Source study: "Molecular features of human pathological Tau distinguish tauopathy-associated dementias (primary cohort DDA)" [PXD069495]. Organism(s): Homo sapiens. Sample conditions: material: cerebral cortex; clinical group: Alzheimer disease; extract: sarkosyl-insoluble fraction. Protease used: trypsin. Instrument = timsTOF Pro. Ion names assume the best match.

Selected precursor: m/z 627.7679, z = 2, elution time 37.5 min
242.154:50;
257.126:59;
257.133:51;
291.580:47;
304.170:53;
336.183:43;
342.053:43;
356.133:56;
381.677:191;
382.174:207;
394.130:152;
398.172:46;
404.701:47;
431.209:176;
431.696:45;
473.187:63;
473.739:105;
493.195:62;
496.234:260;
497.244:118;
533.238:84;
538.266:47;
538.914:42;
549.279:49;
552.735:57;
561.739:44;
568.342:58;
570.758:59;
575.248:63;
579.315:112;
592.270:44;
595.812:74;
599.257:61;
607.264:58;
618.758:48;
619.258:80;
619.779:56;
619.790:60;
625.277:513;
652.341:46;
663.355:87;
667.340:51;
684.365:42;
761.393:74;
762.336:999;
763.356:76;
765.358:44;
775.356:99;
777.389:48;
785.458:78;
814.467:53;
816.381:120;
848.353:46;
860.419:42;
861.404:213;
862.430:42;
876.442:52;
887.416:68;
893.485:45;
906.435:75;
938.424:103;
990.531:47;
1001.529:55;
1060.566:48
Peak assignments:
496.23 → y3 +FC[+71.0371]R
625.28 → y4 +E
762.34 → y5 +H
381.68 → y5^2+
861.40 → y6 +V
431.21 → y6^2+
394.13 → b3 +DDY
493.20 → b4 +V
607.26 → y4-18
561.74 → y8-17^2+
618.76 → parent-18^2+
619.26 → parent-17^2+
Ranking:
1. DDYVHEFC[+71.0371]R: 0.99
PTMs: propionamide on C8; Elemental formula: C54H75N15O18S; Calculated monoisotopic mass: 1253.5135 Da; Precursor error: +6.2 ppm; Matched intensity: 46%; Taxon: Homo sapiens